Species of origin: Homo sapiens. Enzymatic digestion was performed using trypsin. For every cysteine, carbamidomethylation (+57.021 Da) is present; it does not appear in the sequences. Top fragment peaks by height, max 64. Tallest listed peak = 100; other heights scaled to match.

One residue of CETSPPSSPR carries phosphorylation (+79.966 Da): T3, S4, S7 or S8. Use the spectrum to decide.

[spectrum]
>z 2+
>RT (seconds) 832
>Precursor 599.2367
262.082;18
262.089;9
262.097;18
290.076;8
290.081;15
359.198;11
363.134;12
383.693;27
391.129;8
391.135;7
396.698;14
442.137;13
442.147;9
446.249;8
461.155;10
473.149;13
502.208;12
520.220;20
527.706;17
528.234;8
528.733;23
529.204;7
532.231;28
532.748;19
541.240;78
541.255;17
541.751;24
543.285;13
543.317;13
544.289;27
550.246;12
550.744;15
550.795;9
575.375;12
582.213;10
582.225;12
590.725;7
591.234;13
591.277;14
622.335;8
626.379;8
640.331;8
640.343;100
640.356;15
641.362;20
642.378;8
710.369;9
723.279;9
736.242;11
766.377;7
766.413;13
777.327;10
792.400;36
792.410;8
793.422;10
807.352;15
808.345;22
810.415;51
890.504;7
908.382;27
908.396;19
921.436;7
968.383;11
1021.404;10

S4 bears the modification, and the peptide is CETS(ph)PPSSPR. The modification must be on S4, not on T3, to fit b_3+ at 391.129 and y_7+ at 807.352. Checked against y_5+ at 543.285 and y_6+ at 640.343: S4 fits, no fit for S7. Placement on S4 fits y_3+ at 359.198, y_5+ at 543.285 and y_6+ at 640.343; placement on S8 does not.

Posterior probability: 0.99
Explained peaks:
m/z 359.20: y_3+
m/z 543.29: y_5+
m/z 640.34: y_6+
m/z 807.35: y_7+
m/z 908.38: y_8+
m/z 290.08: b_2+
m/z 391.13: b_3+
m/z 622.34: y_6-H2O+
m/z 810.42: y_8-H3PO4+
m/z 262.08: a_2+
m/z 363.13: a_3+
m/z 550.25: precursor-H3PO4++
m/z 590.73: precursor-NH3++
m/z 550.74: precursor-H3PO4++ iso1